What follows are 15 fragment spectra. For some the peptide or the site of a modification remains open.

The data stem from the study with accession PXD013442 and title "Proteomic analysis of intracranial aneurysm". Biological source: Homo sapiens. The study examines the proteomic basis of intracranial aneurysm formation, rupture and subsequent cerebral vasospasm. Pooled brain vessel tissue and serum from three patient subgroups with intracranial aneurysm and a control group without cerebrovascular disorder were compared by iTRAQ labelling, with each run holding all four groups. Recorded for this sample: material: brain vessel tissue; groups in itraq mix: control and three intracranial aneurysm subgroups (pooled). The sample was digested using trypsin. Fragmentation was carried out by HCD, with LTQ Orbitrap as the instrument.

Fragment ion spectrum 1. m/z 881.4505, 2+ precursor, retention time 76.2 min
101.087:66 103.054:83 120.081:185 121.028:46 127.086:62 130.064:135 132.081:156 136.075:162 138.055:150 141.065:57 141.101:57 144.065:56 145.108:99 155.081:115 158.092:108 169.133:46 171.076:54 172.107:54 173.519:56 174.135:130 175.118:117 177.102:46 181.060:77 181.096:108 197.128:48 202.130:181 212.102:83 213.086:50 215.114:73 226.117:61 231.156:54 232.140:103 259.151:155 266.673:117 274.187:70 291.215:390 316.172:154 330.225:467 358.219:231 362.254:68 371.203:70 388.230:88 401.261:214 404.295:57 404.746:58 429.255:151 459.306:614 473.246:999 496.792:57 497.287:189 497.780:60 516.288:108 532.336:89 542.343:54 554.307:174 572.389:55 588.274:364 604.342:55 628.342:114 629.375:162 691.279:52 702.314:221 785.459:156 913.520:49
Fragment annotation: y1 = 175.118; y2 = 274.187; y3 = 388.230; y4 = 516.288; y5 = 629.375; y7 = 785.459; y8 = 913.520; b1 = 202.130; b2 = 259.151; b3 = 358.219; b4 = 473.246; b5 = 588.274; b6 = 702.314; y1-NH3 = 158.092; y3-NH3 = 371.203; a1 = 174.135; a2 = 231.156; a3 = 330.225; imm. F = 120.081; intact tag = 145.108
Candidate: (+144.10)-GGVN(+0.98)DNFQGVLQNVR - confident
Mods: an iTRAQ 4-plex tag on the N-terminus and deamidation on N4
Protein match: Thrombospondin-1 (THBS1, P07996)

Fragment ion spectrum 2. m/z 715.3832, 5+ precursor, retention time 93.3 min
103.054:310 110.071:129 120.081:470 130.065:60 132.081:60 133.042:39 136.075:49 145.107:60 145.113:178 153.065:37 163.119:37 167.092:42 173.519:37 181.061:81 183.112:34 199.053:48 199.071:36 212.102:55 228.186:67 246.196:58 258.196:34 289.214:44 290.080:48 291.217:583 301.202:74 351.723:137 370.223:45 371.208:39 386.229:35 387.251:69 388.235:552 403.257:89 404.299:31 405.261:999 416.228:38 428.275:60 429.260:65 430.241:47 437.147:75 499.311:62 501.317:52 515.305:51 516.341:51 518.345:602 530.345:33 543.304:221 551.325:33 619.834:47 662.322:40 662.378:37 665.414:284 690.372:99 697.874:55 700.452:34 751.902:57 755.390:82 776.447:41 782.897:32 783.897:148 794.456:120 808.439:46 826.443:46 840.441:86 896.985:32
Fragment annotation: y1 = 291.217; y2 = 428.275; y3 = 499.311; b4 2+ = 351.723; b8 2+ = 551.325; y13-H2O 2+ = 751.902; imm. H = 110.071
Candidate: (+144.10)-K(+144.10)VADALTNAVAHVDDM(+15.99)PNALSALSDLHAHK(+144.10) - unlikely; or (+144.10)-K(+144.10)VADALTNAVAHVDDMP(+15.99)NALSALSDLHAHK(+144.10) - unlikely
The site of the modification is ambiguous.

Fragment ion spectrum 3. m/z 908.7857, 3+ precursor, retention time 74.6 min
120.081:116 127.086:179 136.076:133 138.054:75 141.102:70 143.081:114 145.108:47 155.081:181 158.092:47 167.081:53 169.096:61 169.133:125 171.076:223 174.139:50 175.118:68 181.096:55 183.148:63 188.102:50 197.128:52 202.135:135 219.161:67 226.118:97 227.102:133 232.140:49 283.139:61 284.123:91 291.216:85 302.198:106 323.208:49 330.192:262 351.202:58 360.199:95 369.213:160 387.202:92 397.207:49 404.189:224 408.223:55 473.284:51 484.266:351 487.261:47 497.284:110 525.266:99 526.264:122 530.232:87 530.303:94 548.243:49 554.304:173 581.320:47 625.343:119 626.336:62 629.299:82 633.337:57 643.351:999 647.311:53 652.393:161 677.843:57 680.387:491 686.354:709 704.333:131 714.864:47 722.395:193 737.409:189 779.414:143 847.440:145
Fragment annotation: y1 = 175.118; y2 = 232.140; y3 = 360.199; y4 = 473.284; y5 = 530.303; y6 = 643.351; y8 = 847.440; y13 2+ = 686.354; y14 2+ = 714.864; b2 = 330.192; b4 = 484.266; b5 = 581.320; b6 = 680.387; b7 = 737.409; y1-NH3 = 158.092; y7-NH3 2+ = 387.202; y13-NH3 2+ = 677.843; a1 = 174.139; a2 = 302.198; a6 = 652.393; internal PG-CO = 127.086; internal GP(+15.99)-CO = 143.081; internal PG = 155.081; internal PV-CO = 169.133; internal GP(+15.99) = 171.076; internal PV = 197.128; internal QP = 226.118; internal P(+15.99)P(+15.99) = 227.102; internal QPG = 283.139; internal GP(+15.99)P(+15.99) = 284.123; internal PGPV = 351.202; internal P(+15.99)P(+15.99)GL = 397.207; internal PGPVG = 408.223; internal P(+15.99)P(+15.99)GLQ = 525.266; imm. F = 120.081; imm. Y = 136.076; intact tag = 145.108
Candidate: (+144.10)-GQPGPVGPQGYNGP(+15.99)P(+15.99)GLQGFP(+15.99)GLQGR - possible; or (+144.10)-GQPGPVGP(+15.99)QGYNGPP(+15.99)GLQGFP(+15.99)GLQGR - unlikely
The site of the modification is ambiguous.

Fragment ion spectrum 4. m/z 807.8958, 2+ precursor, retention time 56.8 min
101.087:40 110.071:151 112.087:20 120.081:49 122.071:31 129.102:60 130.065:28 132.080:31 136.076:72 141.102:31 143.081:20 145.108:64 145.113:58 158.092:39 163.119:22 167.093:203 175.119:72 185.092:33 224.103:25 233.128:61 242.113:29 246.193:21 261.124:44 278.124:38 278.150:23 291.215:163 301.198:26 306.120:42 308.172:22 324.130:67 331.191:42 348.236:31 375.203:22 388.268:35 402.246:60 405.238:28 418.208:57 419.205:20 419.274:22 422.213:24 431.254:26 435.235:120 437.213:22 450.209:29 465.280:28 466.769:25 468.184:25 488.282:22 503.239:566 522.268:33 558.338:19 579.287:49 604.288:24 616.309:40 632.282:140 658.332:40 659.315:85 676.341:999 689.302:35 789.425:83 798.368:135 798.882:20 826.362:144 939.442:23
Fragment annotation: y1 = 175.119; y3 = 435.235; y4 = 522.268; y5 = 579.287; y6 = 676.341; y7 = 789.425; b1 = 331.191; b3 = 503.239; b4 = 632.282; b5 = 826.362; b6 = 939.442; y1-NH3 = 158.092; y3-NH3 = 418.208; y6-H2O = 658.332; y6-NH3 = 659.315; a4 = 604.288; a5 = 798.368; precursor-H2O 2+ = 798.882; internal SP = 185.092; internal PGS-H2O = 224.103; internal PY-CO = 233.128; internal PGS = 242.113; internal PY = 261.124; internal EH(+57.02)-H2O = 306.120; internal H(+57.02)I = 308.172; internal EH(+57.02) = 324.130; internal EH(+57.02)I-H2O = 419.205; internal EH(+57.02)I = 437.213; imm. H = 110.071; imm. R-NH3 = 112.087; imm. Y = 136.076; intact tag = 145.108
Candidate: (+144.10)-WGDEH(+57.02)IPGSPYR - likely; or (+144.10)-WGDE(+57.02)HIPGSPYR - unlikely
The site of the modification is ambiguous.

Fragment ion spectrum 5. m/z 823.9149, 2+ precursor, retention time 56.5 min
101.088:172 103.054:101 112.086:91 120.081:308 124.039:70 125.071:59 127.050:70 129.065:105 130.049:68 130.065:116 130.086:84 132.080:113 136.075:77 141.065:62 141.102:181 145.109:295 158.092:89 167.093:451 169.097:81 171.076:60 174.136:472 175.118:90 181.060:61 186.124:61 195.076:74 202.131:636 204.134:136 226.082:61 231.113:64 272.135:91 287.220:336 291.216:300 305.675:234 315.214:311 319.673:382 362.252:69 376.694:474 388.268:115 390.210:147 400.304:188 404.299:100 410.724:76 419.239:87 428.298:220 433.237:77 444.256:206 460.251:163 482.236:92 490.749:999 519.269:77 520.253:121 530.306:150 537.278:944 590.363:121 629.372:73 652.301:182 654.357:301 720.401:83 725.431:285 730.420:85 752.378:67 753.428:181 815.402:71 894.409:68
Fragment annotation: y1 = 175.118; y3 = 390.210; y4 = 537.278; y5 = 652.301; y7 = 894.409; b1 = 202.131; b2 = 315.214; b3 = 428.298; b5 = 654.357; b6 = 753.428; y1-NH3 = 158.092; y2-NH3 = 272.135; y4-H2O = 519.269; y4-NH3 = 520.253; a1 = 174.136; a2 = 287.220; a3 = 400.304; a6 = 725.431; precursor-NH3 2+ = 815.402; imm. R-NH3 = 112.086; imm. F = 120.081; intact tag = 145.109
Candidate: (+144.10)-GLID(-18.01)EVNQDFTNR - possible; or (+144.10)-GLIDE(-18.01)VNQDFTNR - unlikely
The site of the modification is ambiguous.
Protein match: Fibrinogen alpha chain (FGA, P02671)

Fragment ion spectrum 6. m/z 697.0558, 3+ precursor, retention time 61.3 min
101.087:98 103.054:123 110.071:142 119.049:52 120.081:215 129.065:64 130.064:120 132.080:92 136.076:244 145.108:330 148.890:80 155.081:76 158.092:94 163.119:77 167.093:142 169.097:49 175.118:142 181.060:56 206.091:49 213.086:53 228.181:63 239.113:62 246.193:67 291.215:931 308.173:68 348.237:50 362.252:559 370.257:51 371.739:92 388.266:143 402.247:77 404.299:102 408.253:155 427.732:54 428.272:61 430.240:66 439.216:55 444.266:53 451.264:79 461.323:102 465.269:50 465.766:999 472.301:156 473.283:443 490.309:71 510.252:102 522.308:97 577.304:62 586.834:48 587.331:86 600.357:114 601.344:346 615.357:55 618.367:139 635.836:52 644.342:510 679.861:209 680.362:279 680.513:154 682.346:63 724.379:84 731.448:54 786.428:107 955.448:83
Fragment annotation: y1 = 291.215; y2 = 362.252; y3 = 490.309; y4 = 618.367; y5 = 731.448; b5 2+ = 465.766; b6 2+ = 522.308; b7 2+ = 586.834; b8 2+ = 644.342; b9 2+ = 679.861; y3-H2O = 472.301; y3-NH3 = 473.283; y4-H2O = 600.357; y4-NH3 = 601.344; intact tag = 145.108; b9 2+ isotope = 680.362
Candidate: (+144.10)-NK(+144.10)LND(+57.02)LEDALQQAK(+144.10) - possible

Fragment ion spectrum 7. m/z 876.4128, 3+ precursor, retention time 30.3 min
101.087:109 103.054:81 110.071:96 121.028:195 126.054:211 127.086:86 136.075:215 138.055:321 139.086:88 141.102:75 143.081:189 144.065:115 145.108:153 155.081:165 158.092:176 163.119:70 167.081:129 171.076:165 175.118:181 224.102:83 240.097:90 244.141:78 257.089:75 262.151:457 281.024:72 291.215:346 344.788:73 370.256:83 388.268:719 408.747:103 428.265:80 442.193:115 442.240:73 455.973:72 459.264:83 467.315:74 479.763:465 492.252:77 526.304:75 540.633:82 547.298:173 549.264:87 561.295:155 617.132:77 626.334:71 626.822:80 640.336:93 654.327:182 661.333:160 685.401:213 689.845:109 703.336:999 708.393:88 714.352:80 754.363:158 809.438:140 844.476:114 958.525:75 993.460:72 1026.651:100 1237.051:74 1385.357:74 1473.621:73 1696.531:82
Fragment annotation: y1 = 175.118; y2 = 262.151; y5 = 549.264; y7 = 703.336; b4 = 844.476; b5 = 958.525; b5 2+ = 479.763; b6 2+ = 561.295; b7 2+ = 654.327; b8 2+ = 689.845; b9 2+ = 754.363; y1-NH3 = 158.092; y2-H2O = 244.141; internal PGTAD = 442.193; imm. Y = 136.075; intact tag = 145.108
Candidate: (+144.10)-K(+144.10)YTYNYE(+57.02)AESSSGVPGTADSR - likely

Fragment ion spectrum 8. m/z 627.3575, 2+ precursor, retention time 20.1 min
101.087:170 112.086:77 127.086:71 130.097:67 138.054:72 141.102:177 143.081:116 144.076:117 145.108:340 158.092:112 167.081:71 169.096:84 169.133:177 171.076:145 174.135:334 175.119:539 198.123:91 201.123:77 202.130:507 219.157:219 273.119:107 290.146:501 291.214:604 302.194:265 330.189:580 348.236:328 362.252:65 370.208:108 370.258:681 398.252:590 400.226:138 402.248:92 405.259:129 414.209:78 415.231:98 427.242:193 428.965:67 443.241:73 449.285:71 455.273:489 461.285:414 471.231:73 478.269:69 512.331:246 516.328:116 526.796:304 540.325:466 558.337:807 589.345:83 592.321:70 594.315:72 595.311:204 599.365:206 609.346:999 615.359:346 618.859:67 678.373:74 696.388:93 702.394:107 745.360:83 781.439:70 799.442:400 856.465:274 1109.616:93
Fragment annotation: y1 = 291.214; y2 = 348.236; y3 = 461.285; y4 = 558.337; y5 = 615.359; y6 = 702.394; y7 = 799.442; y7 2+ = 400.226; y8 = 856.465; y9 2+ = 478.269; y10 2+ = 526.796; b1 = 202.130; b3 = 398.252; b4 = 455.273; y4-H2O = 540.325; y7-H2O = 781.439; b7-H2O = 678.373; a1 = 174.135; a3 = 370.258; internal P(+15.99)G-CO = 143.081; internal P(+15.99)G = 171.076; intact tag = 145.108
Candidate: (+144.10)-GPVGPSGPP(+15.99)GK(+144.10) - likely

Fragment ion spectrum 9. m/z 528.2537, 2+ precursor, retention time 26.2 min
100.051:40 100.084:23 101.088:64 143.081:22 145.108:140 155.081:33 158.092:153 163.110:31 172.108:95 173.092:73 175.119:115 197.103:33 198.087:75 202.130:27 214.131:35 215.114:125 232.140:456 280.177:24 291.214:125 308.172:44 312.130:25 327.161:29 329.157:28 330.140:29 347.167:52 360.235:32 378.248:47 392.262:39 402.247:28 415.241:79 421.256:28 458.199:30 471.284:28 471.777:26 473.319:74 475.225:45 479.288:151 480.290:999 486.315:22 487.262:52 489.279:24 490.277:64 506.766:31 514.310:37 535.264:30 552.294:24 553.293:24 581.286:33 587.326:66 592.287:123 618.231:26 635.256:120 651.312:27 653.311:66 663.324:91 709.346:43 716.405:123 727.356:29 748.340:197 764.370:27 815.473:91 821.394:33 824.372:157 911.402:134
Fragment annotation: y1 = 175.119; y2 = 232.140; y3 = 347.167; y4 = 475.225; y5 = 635.256; y6 = 748.340; b1 = 308.172; b2 = 421.256; b3 = 581.286; b4 = 709.346; b5 = 824.372; y1-NH3 = 158.092; y2-H2O = 214.131; y2-NH3 = 215.114; y3-H2O = 329.157; y3-NH3 = 330.140; y4-NH3 = 458.199; y5-NH3 = 618.231; a1 = 280.177; a3 = 553.293; intact tag = 145.108
Candidate: (+144.10)-YLC(+57.02)QN(+0.98)GR - confident
Mods: an iTRAQ 4-plex tag on the N-terminus, carbamidomethylation on C3 and deamidation on N5
Protein match: Fibrillin-1 (FBN1, P35555)

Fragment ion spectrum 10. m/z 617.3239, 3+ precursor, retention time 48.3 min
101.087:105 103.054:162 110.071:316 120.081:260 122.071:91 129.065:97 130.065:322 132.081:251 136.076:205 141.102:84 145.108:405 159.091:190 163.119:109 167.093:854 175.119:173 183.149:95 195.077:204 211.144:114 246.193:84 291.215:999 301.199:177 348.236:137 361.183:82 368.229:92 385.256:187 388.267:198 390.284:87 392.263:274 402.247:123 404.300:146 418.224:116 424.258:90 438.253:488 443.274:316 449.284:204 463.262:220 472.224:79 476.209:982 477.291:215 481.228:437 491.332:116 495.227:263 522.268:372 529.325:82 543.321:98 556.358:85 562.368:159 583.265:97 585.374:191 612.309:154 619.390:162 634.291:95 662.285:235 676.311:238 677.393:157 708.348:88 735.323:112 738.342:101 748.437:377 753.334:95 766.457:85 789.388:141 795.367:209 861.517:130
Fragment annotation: y1 = 175.119; y3 = 385.256; y5 = 585.374; y6 = 748.437; y7 = 861.517; b3 = 522.268; b5 = 738.342; b6 = 795.367; b7 2+ = 495.227; y3-NH3 = 368.229; imm. H = 110.071; imm. Y = 136.076; intact tag = 145.108
Candidate: (+144.10)-YVDSEGH(+57.02)LYTVPIR - likely

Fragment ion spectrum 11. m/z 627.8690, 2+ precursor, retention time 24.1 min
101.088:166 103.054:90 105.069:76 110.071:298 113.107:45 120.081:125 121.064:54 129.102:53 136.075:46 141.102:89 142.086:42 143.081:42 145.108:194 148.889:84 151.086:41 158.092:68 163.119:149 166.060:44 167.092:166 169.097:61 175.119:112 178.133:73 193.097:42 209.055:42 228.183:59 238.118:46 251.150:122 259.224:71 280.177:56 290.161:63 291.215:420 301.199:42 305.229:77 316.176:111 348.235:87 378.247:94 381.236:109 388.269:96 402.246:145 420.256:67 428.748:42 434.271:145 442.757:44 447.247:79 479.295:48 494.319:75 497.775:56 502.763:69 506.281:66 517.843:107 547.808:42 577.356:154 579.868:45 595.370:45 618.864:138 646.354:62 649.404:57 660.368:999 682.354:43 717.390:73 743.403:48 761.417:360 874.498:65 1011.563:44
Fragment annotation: y1 = 291.215; y2 = 420.256; y4 = 660.368; y5 = 761.417; y6 = 874.498; y7 = 1011.563; y7 2+ = 506.281; b2 = 381.236; b3 = 494.319; b4 = 595.370; y2-H2O = 402.246; y5-H2O = 743.403; y6-H2O 2+ = 428.748; y7-NH3 2+ = 497.775; b4-H2O = 577.356; precursor-H2O 2+ = 618.864; internal HL = 251.150; imm. H = 110.071; intact tag = 145.108
Candidate: (+144.10)-VHLTPE(+14.02)EK(+144.10) - likely; or (+144.10)-VHLTPEE(+14.02)K(+144.10) - unlikely
The site of the modification is ambiguous.

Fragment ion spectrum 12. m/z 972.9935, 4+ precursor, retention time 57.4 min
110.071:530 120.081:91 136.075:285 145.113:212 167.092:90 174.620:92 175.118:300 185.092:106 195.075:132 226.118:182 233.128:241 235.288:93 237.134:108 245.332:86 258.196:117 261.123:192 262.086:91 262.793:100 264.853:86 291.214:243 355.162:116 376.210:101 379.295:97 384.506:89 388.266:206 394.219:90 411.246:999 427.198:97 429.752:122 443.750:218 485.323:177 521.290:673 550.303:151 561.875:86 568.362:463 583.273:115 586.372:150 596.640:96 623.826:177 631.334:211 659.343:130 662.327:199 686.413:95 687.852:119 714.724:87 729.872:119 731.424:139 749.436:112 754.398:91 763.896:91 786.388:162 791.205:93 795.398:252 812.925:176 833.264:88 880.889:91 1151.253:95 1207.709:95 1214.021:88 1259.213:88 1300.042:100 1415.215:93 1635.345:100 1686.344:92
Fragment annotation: y1 = 175.118; y3 = 411.246; y7 2+ = 521.290; y11 2+ = 763.896; b1 = 258.196; b3 = 485.323; b4 = 586.372; b5 = 749.436; b6 2+ = 443.750; b8 2+ = 550.303; b9 2+ = 623.826; b10 2+ = 659.343; b11 2+ = 687.852; b13 2+ = 795.398; y3-NH3 = 394.219; b4-H2O = 568.362; b5-H2O = 731.424; b12-NH3 2+ = 729.872; b13-H2O 2+ = 786.388; internal PQ = 226.118; internal PY-CO = 233.128; internal HV = 237.134; internal PY = 261.123; internal NM(+15.99) = 262.086; internal PQE = 355.162; internal PQEIN(+0.98) = 583.273; internal N(+0.98)GK(+144.10)W = 631.334; imm. H = 110.071; imm. Y = 136.075
Candidate: (+144.10)-IVQTYHVNM(+15.99)AGTNPYTTITPQEIN(+0.98)GK(+144.10)WDHVR - probable
Mods: an iTRAQ 4-plex tag on the N-terminus, oxidation on M9, deamidation on N24 and an iTRAQ 4-plex tag on K26
Protein match: Alpha-actinin-1 (ACTN1, P12814)

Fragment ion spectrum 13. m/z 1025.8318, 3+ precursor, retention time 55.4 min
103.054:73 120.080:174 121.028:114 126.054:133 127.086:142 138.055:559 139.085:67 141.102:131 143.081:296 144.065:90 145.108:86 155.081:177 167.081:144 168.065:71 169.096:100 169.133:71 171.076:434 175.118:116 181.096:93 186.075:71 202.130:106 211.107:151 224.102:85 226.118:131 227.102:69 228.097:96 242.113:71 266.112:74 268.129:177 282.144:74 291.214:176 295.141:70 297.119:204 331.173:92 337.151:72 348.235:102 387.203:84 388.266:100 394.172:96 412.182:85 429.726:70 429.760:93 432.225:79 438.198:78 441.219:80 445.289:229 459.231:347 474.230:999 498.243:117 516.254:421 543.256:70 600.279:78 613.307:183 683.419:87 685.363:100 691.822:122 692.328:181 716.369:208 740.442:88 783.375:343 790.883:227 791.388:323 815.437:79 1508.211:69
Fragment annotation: y1 = 291.214; y2 = 388.266; y3 = 445.289; b1 = 202.130; b2 = 331.173; b3 = 459.231; b4 = 516.254; y14-NH3 2+ = 716.369; b3-H2O = 441.219; b4-H2O = 498.243; internal PGS-H2O = 224.102; internal PGS = 242.113; imm. F = 120.080; intact tag = 145.108
Candidate: (+144.10)-GEQGFMGPPGPQGQP(+15.99)GLPGSPGHATEGPK(+144.10) selected as M+2 - unlikely; or (+144.10)-GEQGFMGPPGPQGQPGLP(+15.99)GSPGHATEGPK(+144.10) selected as M+2 - unlikely; or (+144.10)-GEQGFMGPPGPQGQPGLPGSP(+15.99)GHATEGPK(+144.10) selected as M+2 - unlikely; or (+144.10)-GEQGFMGPP(+15.99)GPQGQPGLPGSPGHATEGPK(+144.10) selected as M+2 - unlikely
The site of the modification is ambiguous.

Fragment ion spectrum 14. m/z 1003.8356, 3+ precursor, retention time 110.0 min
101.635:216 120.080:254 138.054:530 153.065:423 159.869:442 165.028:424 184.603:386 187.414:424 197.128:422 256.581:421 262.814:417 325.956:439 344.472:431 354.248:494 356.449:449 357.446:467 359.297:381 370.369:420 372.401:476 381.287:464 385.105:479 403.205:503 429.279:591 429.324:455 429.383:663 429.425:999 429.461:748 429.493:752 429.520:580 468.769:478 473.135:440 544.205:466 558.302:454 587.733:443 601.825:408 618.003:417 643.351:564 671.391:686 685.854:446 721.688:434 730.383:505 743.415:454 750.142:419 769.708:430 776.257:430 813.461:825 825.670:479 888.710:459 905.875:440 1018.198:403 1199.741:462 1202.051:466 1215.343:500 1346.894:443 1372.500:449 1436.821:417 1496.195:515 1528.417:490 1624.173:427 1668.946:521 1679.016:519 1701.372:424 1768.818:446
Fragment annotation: y6 = 643.351; y7 = 730.383; b3 = 558.302; b4 = 671.391; b6 = 813.461
Candidate: (+144.10)-VE(+57.02)QIAAIAQELNELDYYDSPSVNAR - possible

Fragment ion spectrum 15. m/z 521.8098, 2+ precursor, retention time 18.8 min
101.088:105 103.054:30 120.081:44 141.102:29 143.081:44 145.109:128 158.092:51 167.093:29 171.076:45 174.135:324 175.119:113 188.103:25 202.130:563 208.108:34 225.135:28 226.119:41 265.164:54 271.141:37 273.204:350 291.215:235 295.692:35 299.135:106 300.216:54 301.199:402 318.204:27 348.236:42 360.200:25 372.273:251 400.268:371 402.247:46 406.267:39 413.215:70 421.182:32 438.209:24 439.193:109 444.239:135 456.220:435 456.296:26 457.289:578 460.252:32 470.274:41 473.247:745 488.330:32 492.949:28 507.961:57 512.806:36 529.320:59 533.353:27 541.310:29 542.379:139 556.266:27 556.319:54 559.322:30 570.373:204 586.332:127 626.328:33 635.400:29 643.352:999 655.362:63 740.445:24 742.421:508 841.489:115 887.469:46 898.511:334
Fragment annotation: y1 = 175.119; y3 = 360.200; y4 = 473.247; y5 = 586.332; y6 = 643.352; y7 = 742.421; y8 = 841.489; b1 = 202.130; b2 = 301.199; b3 = 400.268; b4 = 457.289; b5 = 570.373; b7 = 740.445; y1-NH3 = 158.092; y4-NH3 = 456.220; y6-NH3 = 626.328; a1 = 174.135; a2 = 273.204; a3 = 372.273; a5 = 542.379; precursor-H2O 2+ = 512.806; internal P(+15.99)G-CO = 143.081; internal P(+15.99)G = 171.076; internal P(+15.99)GQ = 299.135; intact tag = 145.109
Candidate: (+144.10)-GVVGLP(+15.99)GQR - probable
Mods: an iTRAQ 4-plex tag on the N-terminus and oxidation on P6
Protein match: Collagen alpha-1(I) chain (COL1A1, P02452)